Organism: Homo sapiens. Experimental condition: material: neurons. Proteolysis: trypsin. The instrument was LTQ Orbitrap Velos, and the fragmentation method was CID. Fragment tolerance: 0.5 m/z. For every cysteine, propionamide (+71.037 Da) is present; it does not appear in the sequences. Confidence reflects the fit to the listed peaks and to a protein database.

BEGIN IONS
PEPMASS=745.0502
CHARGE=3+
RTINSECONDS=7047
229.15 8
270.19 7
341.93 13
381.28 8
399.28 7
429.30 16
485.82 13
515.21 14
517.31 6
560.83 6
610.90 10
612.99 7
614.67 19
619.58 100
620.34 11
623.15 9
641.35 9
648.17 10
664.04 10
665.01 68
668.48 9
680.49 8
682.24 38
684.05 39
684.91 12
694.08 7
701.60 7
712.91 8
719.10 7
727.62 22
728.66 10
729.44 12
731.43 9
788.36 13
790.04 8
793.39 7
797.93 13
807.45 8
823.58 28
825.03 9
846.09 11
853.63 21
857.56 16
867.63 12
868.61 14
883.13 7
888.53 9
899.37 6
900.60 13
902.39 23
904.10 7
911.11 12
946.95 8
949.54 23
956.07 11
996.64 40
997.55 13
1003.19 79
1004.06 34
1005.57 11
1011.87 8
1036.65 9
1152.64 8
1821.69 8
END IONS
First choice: LWEPLVEEPPADQWKWPI, probability 85%
PTMs: none
Formula: C109H153N23O28
Calculated monoisotopic mass: 2232.1255 Da
Precursor mass error: +1.4 ppm
Bond coverage: 7 of 17
Measured neutral mass: 2232.129 Da
Order not shown by the fragments: L1-E3, P4-L5, V6-E7, P9-D12, W14-W16, P17-I18
Ion assignments: 619.58 is y10++ | 1003.19 is b16++ | 996.64 is b8 | 684.05 is y11++ | 857.56 is y6 | 429.30 is b3 | 997.55 is b8 13C | 797.93 is y13++ | 867.63 is b7 | 729.44 is y5 | 229.15 is y2